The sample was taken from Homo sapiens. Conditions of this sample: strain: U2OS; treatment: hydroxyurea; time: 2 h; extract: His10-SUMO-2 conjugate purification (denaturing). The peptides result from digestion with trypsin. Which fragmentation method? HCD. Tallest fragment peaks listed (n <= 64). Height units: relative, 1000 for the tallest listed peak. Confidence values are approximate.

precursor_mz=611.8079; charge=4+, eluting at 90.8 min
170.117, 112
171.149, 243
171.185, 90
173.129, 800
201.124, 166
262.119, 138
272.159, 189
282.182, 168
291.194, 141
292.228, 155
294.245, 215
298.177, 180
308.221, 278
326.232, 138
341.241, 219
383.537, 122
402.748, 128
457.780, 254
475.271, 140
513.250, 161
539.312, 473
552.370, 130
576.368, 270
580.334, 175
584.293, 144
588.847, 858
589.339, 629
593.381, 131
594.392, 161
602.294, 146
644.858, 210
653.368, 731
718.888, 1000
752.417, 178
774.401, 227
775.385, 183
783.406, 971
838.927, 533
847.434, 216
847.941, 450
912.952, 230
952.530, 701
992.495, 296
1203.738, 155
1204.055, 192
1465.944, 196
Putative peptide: SIFNSAMQEMEVYVENIRRK, probability 90%
Chemical formula: C105H170N30O33S2; Theoretical neutral mass: 2443.1988 Da; Precursor mass error: +1.5 ppm; Backbone bonds with an ion: 9 of 19; Taxon: Homo sapiens; Observed mass: 2443.202 Da; Residues the ladder does not order: S1-I2, F3-A6, V14-K20
Annotation:
173.129 → a2
201.124 → b2
262.119 → internal FN
457.780 → y7++
539.312 → y8++
580.334 → y9-NH3++
588.847 → y9++
602.294 → b6-H2O
644.858 → y10-NH3++
653.368 → y10++
718.888 → y11++
774.401 → y12-H2O++
783.406 → y12++
838.927 → y13-NH3++
847.434 → y13++
912.952 → y14++